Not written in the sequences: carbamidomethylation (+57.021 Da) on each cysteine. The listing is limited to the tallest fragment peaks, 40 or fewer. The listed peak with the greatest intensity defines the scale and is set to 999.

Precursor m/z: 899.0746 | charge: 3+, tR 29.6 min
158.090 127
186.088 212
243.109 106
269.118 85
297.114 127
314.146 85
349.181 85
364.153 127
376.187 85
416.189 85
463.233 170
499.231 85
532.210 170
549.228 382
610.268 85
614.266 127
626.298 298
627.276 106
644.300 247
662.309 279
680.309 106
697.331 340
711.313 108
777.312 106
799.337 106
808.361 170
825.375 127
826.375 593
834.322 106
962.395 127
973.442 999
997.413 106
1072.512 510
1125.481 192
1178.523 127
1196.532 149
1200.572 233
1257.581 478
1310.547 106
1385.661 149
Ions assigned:
y(4): 463.233
y(5): 626.298
y(6): 697.331
y(7): 826.375
y(8): 973.442
y(9): 1072.512
y(10): 1200.572
y(11): 1257.581
y(12): 1385.661
b(2): 186.088
b(5): 549.228
b(6): 662.309
b(7): 825.375
b(9): 997.413
b(11): 1125.481
b(12): 1196.532
b(13): 1310.547
y(6)-NH3: 680.309
b(4)-H2O: 416.189
b(5)-NH3: 532.210
b(6)-H2O: 644.300
b(7)-NH3: 808.361
b(12)-H2O: 1178.523
a(2): 158.090
internal NQ: 243.109
internal ANQ: 314.146
internal TFD: 364.153
internal FDL: 376.187
Ranked matches:
#1 NATFDLYGDGAANQGQVFEAYNMAK 0.99
Elemental formula: C118H171N31O40S
Intensity explained: 84%
Bonds covered: 16 of 24
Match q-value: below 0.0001
Measured neutral mass: 2694.202 Da

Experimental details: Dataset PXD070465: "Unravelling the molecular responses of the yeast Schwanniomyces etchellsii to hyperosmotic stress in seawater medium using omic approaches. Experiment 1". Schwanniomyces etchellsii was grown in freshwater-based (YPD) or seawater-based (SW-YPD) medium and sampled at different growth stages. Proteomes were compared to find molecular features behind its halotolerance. Conditions of this sample: organism: Schwanniomyces etchellsii; strain: CECT 11406; material: yeast cells. Enzyme used for proteolysis: trypsin. Source instrument: TripleTOF 6600+.